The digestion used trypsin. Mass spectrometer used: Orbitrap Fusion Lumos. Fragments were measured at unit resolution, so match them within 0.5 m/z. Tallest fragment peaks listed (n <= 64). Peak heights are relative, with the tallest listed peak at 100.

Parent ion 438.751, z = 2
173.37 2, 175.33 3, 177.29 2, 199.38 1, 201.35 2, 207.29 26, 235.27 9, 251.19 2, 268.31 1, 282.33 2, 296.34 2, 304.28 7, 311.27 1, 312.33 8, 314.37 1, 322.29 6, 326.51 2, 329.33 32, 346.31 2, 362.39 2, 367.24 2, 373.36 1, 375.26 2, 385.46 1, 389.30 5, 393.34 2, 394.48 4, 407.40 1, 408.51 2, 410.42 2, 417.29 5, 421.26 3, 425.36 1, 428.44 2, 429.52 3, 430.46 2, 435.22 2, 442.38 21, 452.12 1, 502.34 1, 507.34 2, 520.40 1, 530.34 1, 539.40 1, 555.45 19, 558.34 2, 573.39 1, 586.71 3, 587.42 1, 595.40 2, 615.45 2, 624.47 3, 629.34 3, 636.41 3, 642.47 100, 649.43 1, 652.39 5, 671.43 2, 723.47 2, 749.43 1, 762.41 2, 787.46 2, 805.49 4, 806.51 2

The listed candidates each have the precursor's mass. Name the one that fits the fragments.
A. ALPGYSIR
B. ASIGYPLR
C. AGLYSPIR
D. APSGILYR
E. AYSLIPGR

E fits best.

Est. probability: 99%
Fragment assignments:
175.33,y1
207.29,a2
235.27,b2
304.28,b3-H2O
312.33,y3-NH3
322.29,b3
329.33,y3
417.29,b4-H2O
442.38,y4
555.45,y5
624.47,y6-H2O
642.47,y6
805.49,y7
806.51,y7 13C